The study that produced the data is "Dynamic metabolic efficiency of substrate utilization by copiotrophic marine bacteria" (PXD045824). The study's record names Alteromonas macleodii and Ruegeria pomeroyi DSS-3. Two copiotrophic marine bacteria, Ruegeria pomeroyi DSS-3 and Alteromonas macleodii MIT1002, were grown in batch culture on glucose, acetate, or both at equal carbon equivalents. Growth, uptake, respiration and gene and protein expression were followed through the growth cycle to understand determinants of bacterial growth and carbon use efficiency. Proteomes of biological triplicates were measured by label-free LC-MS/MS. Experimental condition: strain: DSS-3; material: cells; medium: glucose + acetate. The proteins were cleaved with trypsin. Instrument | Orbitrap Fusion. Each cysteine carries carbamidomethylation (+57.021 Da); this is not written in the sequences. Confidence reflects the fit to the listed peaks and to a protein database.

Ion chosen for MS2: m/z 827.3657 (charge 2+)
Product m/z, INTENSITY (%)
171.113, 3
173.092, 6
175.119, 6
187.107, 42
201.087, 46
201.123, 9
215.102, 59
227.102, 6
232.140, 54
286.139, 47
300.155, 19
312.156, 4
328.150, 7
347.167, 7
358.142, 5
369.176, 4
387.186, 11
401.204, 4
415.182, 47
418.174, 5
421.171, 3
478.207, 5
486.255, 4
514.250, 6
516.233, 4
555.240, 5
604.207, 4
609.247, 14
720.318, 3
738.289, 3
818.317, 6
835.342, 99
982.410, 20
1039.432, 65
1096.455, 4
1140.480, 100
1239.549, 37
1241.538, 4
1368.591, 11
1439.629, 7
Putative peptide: DVAEVTGFPEMMDGR, probability 0.99
Modifications: none
Error: -0.4 ppm
Intensity explained: 96%
Source protein: Bifunctional purine biosynthesis protein PurH (purH, Q5LN38)
Protein positions: 53-67
Species: Ruegeria pomeroyi
Order taken from the database: D1-V2
Interpreted peaks: int VA (171.113) | int AE-CO (173.092) | y1 (175.119) | a2 (187.107) | int AE (201.087) | int VT (201.123) | b2 (215.102) | int PE (227.102) | y2 (232.140) | b3 (286.139) | int VAE (300.155) | y3 (347.167) | int PEM (358.142) | a4 (387.186) | int AEVT (401.204) | b4 (415.182) | y7 2+ (418.174) | y4 (478.207) | a5 (486.255) | b5 (514.250) | int PEMMD (604.207) | y5 (609.247) | y13 2+ (720.318) | y6 (738.289) | y7-NH3 (818.317) | y7 (835.342) | y8 (982.410) | y9 (1039.432) | y10 (1140.480) | y11 (1239.549) | y12 (1368.591) | y13 (1439.629)